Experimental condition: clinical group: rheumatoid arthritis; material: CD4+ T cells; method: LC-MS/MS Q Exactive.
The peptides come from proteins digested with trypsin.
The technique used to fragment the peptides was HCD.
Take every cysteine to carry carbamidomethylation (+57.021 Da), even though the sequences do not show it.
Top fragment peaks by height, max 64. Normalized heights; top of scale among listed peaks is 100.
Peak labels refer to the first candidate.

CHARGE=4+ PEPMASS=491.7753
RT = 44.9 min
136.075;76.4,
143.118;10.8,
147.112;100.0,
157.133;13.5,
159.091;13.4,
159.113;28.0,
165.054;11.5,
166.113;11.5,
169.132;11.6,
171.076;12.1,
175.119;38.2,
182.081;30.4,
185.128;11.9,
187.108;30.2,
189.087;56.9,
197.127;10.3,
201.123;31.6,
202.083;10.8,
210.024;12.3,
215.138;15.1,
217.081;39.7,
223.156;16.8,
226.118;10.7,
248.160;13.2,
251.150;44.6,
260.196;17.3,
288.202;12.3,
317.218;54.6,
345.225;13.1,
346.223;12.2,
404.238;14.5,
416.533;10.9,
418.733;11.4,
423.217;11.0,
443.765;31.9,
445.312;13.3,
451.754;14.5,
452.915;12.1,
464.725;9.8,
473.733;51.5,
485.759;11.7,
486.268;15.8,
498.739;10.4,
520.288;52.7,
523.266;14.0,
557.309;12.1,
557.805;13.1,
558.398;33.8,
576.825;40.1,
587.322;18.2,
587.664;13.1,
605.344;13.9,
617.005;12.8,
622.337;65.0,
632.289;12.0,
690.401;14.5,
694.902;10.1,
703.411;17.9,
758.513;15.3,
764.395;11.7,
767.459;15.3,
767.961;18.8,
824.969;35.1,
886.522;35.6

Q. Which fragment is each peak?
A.
ion	m/z
y1	147.112
y3(2+)	159.113
b2	187.108
y2	260.196
y3	317.218
y4	445.312
y5	558.398
y16(3+)	622.337
y12-NH3(2+)	694.902
y12(2+)	703.411
y7	758.513
y13(2+)	767.459
y13(2+)+i	767.961
y14(2+)	824.969

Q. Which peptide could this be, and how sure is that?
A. VSEDKSREFQSLLKGLK (0.99)

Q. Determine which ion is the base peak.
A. Peak m/z 147.112 -> y1: the last residue (K), charge 1+.

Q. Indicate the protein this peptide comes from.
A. Multimerin-1 (MMRN1, Q13201), residues 363 to 379.